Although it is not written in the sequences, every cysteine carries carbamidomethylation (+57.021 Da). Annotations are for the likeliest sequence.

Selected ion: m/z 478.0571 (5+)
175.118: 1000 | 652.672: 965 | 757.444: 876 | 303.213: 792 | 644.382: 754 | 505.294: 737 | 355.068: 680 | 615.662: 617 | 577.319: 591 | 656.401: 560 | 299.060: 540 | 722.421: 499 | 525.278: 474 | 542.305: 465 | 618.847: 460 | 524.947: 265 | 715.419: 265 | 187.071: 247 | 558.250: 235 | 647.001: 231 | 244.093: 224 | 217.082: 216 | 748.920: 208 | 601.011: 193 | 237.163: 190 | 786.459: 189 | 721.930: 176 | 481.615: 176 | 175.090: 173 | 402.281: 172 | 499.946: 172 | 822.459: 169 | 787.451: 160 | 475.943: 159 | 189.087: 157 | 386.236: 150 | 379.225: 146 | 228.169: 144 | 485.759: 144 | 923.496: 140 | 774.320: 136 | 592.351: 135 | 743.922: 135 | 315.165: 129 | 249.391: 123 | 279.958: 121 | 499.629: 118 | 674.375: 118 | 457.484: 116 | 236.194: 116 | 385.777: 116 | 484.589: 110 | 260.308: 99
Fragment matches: y1 = 175.118 | y2 = 303.213 | y3 = 402.281 | y4++ = 237.163 | y6 = 644.382 | y7 = 715.419 | y8 = 786.459 | y11++ = 592.351 | y12++ = 656.401 | y13+++ = 481.615 | y14++ = 757.444 | y14+++ = 505.294 | y16+++ = 577.319 | y17+++ = 615.662 | b2 = 228.169 | y14-NH3++ = 748.920 | internal-AD = 187.071 | internal-SE-CO = 189.087 | internal-SE = 217.082 | internal-DQ = 244.093 | internal-KAD = 315.165
Peptide call: VKADQDSEAMKRLQAAGNAVKR
Conf.: 99%
Mods: none | Observed mass: 2385.249 Da | Residues the ladder does not order: V1-K2, A3-Q5, S7-E8, R12-Q14, G17-N18

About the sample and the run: The sample derives from Homo sapiens. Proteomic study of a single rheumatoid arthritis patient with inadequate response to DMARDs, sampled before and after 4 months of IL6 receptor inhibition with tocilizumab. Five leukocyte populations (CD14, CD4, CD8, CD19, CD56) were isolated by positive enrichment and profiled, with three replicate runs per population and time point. The peptides come from proteins digested with trypsin. Fragmentation technique: HCD.